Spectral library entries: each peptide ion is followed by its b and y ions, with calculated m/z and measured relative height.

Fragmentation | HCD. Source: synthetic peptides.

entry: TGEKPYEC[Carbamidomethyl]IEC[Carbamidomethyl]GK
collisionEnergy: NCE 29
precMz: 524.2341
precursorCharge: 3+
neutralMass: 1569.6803
mz: [147.113, 159.076, 204.134, 288.119, 303.649, 364.165, 383.665, 403.190, 416.214, 493.208, 513.267, 578.244, 604.269, 606.292, 642.292, 676.330, 706.813, 735.324, 766.322, 805.373, 1155.481]
intensity: [46, 67, 46, 13, 9, 63, 20, 22, 9, 100, 21, 22, 48, 72, 56, 39, 38, 77, 60, 56, 29]
ion: ["y(1)+", "b(2)+", "y(2)+", "b(3)+", "y(5)++", "y(3)+", "y(6)++", "b(7)++", "b(4)+", "y(4)+", "b(5)+", "y(9)++", "b(10)++", "y(5)+", "y(10)++", "b(6)+", "y(11)++", "y(12)++", "y(6)+", "b(7)+", "y(9)+"]

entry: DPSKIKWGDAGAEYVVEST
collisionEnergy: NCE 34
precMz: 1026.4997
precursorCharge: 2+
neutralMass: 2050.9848
mz: [120.066, 207.098, 213.087, 300.119, 336.140, 428.214, 435.209, 541.298, 549.783, 578.293, 613.812, 678.333, 759.865, 809.399, 855.472, 912.494, 1027.521, 1098.558, 1226.616, 1355.659, 1518.722, 1617.791, 1716.859]
intensity: [23, 33, 37, 62, 10, 55, 6, 68, 6, 5, 17, 100, 66, 29, 17, 18, 12, 12, 18, 27, 13, 13, 5]
ion: ["y(1)+", "y(2)+", "b(2)+", "b(3)+", "y(3)+", "b(4)+", "y(4)+", "b(5)+", "b(10)++", "b(11)++", "b(12)++", "b(13)++", "b(14)++", "b(15)++", "b(7)+", "b(8)+", "b(9)+", "b(10)+", "b(12)+", "b(13)+", "b(14)+", "b(15)+", "b(16)+"]

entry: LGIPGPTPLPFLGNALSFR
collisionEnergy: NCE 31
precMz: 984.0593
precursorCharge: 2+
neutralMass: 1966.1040
mz: [171.113, 175.119, 284.197, 322.187, 381.250, 409.219, 438.271, 522.303, 535.324, 561.309, 593.341, 617.851, 636.372, 666.377, 707.383, 716.901, 733.424, 764.405, 765.427, 793.938, 842.464, 846.508, 877.489, 899.007, 1024.557, 1090.630, 1121.610, 1234.694, 1331.747, 1432.795, 1529.848, 1586.869, 1683.922]
intensity: [12, 11, 3, 2, 4, 5, 4, 3, 10, 25, 3, 2, 1, 9, 3, 3, 1, 16, 8, 5, 83, 1, 10, 5, 6, 1, 100, 8, 86, 6, 8, 10, 10]
ion: ["b(2)+", "y(1)+", "b(3)+", "y(2)+", "b(4)+", "y(3)+", "b(5)+", "y(4)+", "b(6)+", "y(10)++", "y(5)+", "y(11)++", "b(7)+", "y(12)++", "y(6)+", "y(13)++", "b(8)+", "y(7)+", "y(14)++", "y(15)++", "y(16)++", "b(9)+", "y(8)+", "y(17)++", "y(9)+", "b(11)+", "y(10)+", "y(11)+", "y(12)+", "y(13)+", "y(14)+", "y(15)+", "y(16)+"]

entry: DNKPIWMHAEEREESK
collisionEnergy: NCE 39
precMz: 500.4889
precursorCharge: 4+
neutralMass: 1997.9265
mz: [147.113, 230.077, 234.145, 324.669, 358.172, 363.187, 372.176, 389.190, 453.712, 489.230, 547.928, 557.760, 568.309, 623.280, 648.331, 716.320, 754.388, 772.862, 777.374, 821.388, 885.429, 885.436, 906.416, 977.453, 1114.512, 1245.553]
intensity: [41, 10, 37, 3, 6, 3, 16, 13, 5, 23, 10, 100, 10, 33, 6, 46, 4, 16, 18, 8, 4, 4, 26, 59, 20, 8]
ion: ["y(1)+", "b(2)+", "y(2)+", "y(5)++", "b(3)+", "y(3)+", "y(9)+++", "y(6)++", "y(7)++", "y(8)++", "y(13)+++", "y(9)++", "b(5)+", "y(10)++", "y(5)+", "y(11)++", "b(6)+", "y(12)++", "y(6)+", "y(13)++", "b(7)+", "y(14)++", "y(7)+", "y(8)+", "y(9)+", "y(10)+"]

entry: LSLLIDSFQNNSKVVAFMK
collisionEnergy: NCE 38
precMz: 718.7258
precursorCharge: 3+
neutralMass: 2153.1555
mz: [147.113, 201.123, 278.153, 314.207, 425.222, 427.292, 496.259, 595.327, 694.396, 750.387, 780.425, 865.478, 909.523, 1023.566, 1137.609]
intensity: [75, 100, 41, 39, 20, 5, 30, 20, 7, 7, 7, 5, 6, 8, 7]
ion: ["y(1)+", "b(2)+", "y(2)+", "b(3)+", "y(3)+", "b(4)+", "y(4)+", "y(5)+", "y(6)+", "y(13)++", "b(14)++", "b(16)++", "y(8)+", "y(9)+", "y(10)+"]

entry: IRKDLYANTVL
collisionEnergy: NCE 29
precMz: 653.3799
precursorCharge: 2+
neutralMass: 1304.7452
mz: [132.102, 231.170, 270.192, 332.218, 395.235, 398.287, 430.753, 446.261, 487.775, 513.314, 517.298, 538.298, 587.833, 596.838, 626.398, 789.462, 793.445, 860.499, 974.542, 1075.589, 1174.658, 1192.668]
intensity: [5, 22, 6, 3, 1, 2, 8, 2, 15, 12, 2, 95, 100, 5, 14, 22, 1, 29, 25, 22, 4, 1]
ion: ["y(1)+", "y(2)+", "b(2)+", "y(3)+", "b(6)++", "b(3)+", "b(7)++", "y(4)+", "b(8)++", "b(4)+", "y(5)+", "b(9)++", "b(10)++", "y(10)++", "b(5)+", "b(6)+", "y(7)+", "b(7)+", "b(8)+", "b(9)+", "b(10)+", "y(10)+"]

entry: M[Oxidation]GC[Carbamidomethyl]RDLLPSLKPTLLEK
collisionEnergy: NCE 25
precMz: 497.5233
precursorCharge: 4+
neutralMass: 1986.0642
mz: [147.113, 205.064, 261.102, 276.155, 318.615, 350.716, 375.157, 375.901, 389.239, 413.595, 414.763, 431.699, 471.305, 480.225, 502.324, 514.821, 521.196, 523.742, 541.666, 563.348, 595.010, 603.371, 614.017, 619.890, 636.223, 676.432, 700.424, 733.945, 749.307, 799.923, 828.519, 862.391, 941.603, 1028.635, 1046.476, 1125.688, 1159.560]
intensity: [3, 1, 1, 1, 2, 6, 13, 26, 1, 1, 1, 8, 1, 1, 1, 4, 1, 1, 1, 100, 2, 1, 9, 5, 2, 1, 12, 1, 19, 1, 1, 9, 1, 1, 1, 1, 1]
ion: ["y(1)+", "b(2)+", "b(4)++", "y(2)+", "b(5)++", "y(6)++", "b(6)++", "y(10)+++", "y(3)+", "y(11)+++", "y(7)++", "b(7)++", "y(8)++", "b(8)++", "y(4)+", "y(9)++", "b(4)+", "b(9)++", "y(14)+++", "y(10)++", "y(15)+++", "y(5)+", "y(16)+++", "y(11)++", "b(5)+", "y(12)++", "y(6)+", "y(13)++", "b(6)+", "b(14)++", "y(7)+", "b(7)+", "y(8)+", "y(9)+", "b(9)+", "y(10)+", "b(10)+"]

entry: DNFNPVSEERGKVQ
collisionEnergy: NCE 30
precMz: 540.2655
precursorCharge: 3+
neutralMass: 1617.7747
mz: [147.076, 230.077, 246.145, 294.185, 358.706, 377.146, 423.227, 431.261, 466.743, 491.188, 516.278, 564.804, 587.362, 621.826, 695.360, 716.405, 845.448, 932.480, 1031.548, 1128.601]
intensity: [10, 37, 4, 1, 3, 6, 1, 1, 8, 1, 6, 100, 1, 25, 13, 2, 2, 16, 3, 4]
ion: ["y(1)+", "b(2)+", "y(2)+", "y(5)++", "y(6)++", "b(3)+", "y(7)++", "y(4)+", "y(8)++", "b(4)+", "y(9)++", "y(10)++", "y(5)+", "y(11)++", "y(12)++", "y(6)+", "y(7)+", "y(8)+", "y(9)+", "y(10)+"]

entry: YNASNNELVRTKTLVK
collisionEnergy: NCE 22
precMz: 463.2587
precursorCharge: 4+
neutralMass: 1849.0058
mz: [147.113, 230.660, 246.181, 278.114, 349.151, 353.241, 359.265, 396.255, 423.282, 434.270, 436.183, 460.313, 472.284, 472.816, 501.295, 524.974, 529.358, 550.226, 562.988, 568.641, 593.880, 650.901, 664.269, 707.922, 751.438, 786.957, 793.311]
intensity: [15, 1, 3, 33, 9, 5, 2, 3, 2, 9, 5, 2, 10, 36, 26, 100, 82, 5, 37, 5, 26, 12, 7, 11, 22, 2, 2]
ion: ["y(1)+", "y(4)++", "y(2)+", "b(2)+", "b(3)+", "y(9)+++", "y(3)+", "y(10)+++", "y(7)++", "y(11)+++", "b(4)+", "y(4)+", "y(12)+++", "y(8)++", "y(13)+++", "y(14)+++", "y(9)++", "b(5)+", "y(15)+++", "b(15)+++", "y(10)++", "y(11)++", "b(6)+", "y(12)++", "y(13)++", "y(14)++", "b(7)+"]

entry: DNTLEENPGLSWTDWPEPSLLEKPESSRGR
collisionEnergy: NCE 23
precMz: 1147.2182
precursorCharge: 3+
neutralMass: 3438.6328
mz: [175.119, 230.077, 232.140, 331.125, 346.178, 394.704, 444.209, 458.752, 523.273, 562.306, 573.251, 579.815, 636.357, 679.873, 702.294, 728.399, 788.401, 792.921, 816.337, 841.447, 916.496, 934.487, 970.411, 992.000, 1042.524, 1083.495, 1135.564, 1170.527, 1179.080, 1235.622, 1264.132, 1312.659, 1356.607, 1369.680, 1434.202, 1455.791, 1498.723, 1555.265, 1572.681, 1758.761, 1867.966, 1984.856]
intensity: [3, 20, 2, 37, 2, 32, 17, 32, 17, 5, 15, 17, 5, 3, 15, 50, 6, 7, 12, 45, 4, 100, 3, 5, 11, 12, 16, 7, 25, 5, 8, 71, 2, 25, 20, 2, 17, 4, 5, 2, 4, 2]
ion: ["y(1)+", "b(2)+", "y(2)+", "b(3)+", "y(6)++", "y(7)++", "b(4)+", "y(8)++", "y(9)++", "y(5)+", "b(5)+", "y(10)++", "y(11)++", "y(12)++", "b(6)+", "y(13)++", "y(7)+", "y(14)++", "b(7)+", "y(15)++", "y(8)+", "y(16)++", "b(9)+", "y(17)++", "y(18)++", "b(10)+", "y(19)++", "b(11)+", "y(20)++", "y(21)++", "y(22)++", "y(23)++", "b(12)+", "y(24)++", "y(25)++", "y(13)+", "y(26)++", "y(27)++", "b(14)+", "b(15)+", "y(16)+", "b(17)+"]

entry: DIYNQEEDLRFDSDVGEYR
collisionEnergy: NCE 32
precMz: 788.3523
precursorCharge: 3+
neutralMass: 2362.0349
mz: [175.119, 229.118, 312.161, 338.182, 392.182, 467.225, 506.225, 524.246, 622.289, 623.315, 634.283, 678.831, 736.344, 738.342, 800.866, 825.374, 865.387, 870.871, 920.405, 929.416, 940.401, 986.438, 1067.969, 1087.469]
intensity: [11, 43, 5, 37, 9, 1, 4, 15, 15, 60, 3, 92, 20, 4, 37, 28, 56, 3, 14, 44, 8, 95, 100, 10]
ion: ["y(1)+", "b(2)+", "y(5)++", "y(2)+", "b(3)+", "y(3)+", "b(4)+", "y(4)+", "y(10)++", "y(5)+", "b(5)+", "y(11)++", "y(12)++", "y(6)+", "y(13)++", "y(7)+", "y(14)++", "b(14)++", "b(15)++", "y(15)++", "y(8)+", "y(16)++", "y(17)++", "y(9)+"]